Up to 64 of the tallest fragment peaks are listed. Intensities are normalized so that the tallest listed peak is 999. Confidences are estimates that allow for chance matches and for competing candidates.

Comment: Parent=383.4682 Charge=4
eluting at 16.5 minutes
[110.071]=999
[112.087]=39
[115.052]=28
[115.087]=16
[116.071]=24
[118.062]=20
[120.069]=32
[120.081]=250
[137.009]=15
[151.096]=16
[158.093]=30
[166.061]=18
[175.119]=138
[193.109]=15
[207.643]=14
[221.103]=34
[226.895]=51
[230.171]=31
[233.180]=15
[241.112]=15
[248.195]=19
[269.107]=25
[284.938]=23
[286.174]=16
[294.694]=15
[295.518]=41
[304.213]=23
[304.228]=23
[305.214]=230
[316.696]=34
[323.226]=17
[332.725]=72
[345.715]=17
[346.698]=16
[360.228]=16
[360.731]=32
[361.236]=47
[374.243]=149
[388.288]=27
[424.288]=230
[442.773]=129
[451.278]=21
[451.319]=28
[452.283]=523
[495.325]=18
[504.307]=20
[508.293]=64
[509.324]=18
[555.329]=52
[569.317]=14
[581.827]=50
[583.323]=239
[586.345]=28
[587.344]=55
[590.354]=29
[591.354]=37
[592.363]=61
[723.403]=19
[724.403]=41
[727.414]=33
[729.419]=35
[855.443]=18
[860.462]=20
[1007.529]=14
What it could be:
* (+304.21)-FMHM(+15.99)GK(+304.21)R (98%)
PTMs: a TMTpro tag on the N-terminus, oxidation on M4 and a TMTpro tag on K6
Formula: C55[13C]14H113N15[15N]4O15S2
Calculated monoisotopic mass: 1529.8456 Da
Explained intensity: 65%
Bonds covered: 5 of 6
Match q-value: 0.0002
Species: Homo sapiens
Precursor neutral mass: 1529.844 Da
Order taken from the database: H3-M4
Peak identities:
- 110.071: imm. H
- 112.087: imm. R-NH3
- 120.081: imm. F
- 158.093: y1-NH3
- 175.119: y1
- 241.112: internal-MH-CO
- 269.107: internal-MH
- 304.213: y2 2+
- 305.214: intact tag
- 332.725: y3 2+
- 424.288: a1
- 452.283: b1
- 555.329: a2
- 583.323: b2

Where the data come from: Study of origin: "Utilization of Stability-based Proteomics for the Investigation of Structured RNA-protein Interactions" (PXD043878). Origin (species): Homo sapiens. Recorded for this sample: strain: LNCaP; material: nuclear lysate. Digest: trypsin. Recorded with HCD fragmentation (instrument: Orbitrap Exploris 480).